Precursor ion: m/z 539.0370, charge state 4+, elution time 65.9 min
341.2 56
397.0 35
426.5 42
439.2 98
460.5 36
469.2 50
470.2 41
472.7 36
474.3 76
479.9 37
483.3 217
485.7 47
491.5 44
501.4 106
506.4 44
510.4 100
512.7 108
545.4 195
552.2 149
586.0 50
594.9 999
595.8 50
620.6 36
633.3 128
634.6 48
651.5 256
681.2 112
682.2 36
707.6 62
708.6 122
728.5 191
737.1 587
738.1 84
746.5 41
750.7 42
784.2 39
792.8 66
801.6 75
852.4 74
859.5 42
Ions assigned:
y5 633.3
y6 746.5
y7 859.5
y9^2+ 545.4
y10^2+ 594.9
y11^2+ 651.5
y12^2+ 708.6
y13^2+ 737.1
y14^2+ 801.6
b4 439.2
b5 552.2
b6 681.2
b6^2+ 341.2
b8 852.4
b9^2+ 483.3
b6 iso1 682.2
Potential peptides: {"THAELEGNLVTELIYVHSK": "high"}
Mods: none
Precursor error: +1.1 ppm
Bond coverage: 10 of 18
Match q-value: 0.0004
Residues the ladder does not order: T1-E4, T11-E12, Y15-K19

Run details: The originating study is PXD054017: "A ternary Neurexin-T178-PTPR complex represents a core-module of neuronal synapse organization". Species listed for the study: Mus musculus and Rattus norvegicus. Experimental condition: material: brain membrane fraction; treatment: affinity purification with anti-TAFA1; method: Orbitrap Elite, CID top10. enzyme=trypsin. Fragmentation: CID. Expect fragment mass errors of up to 0.5 m/z.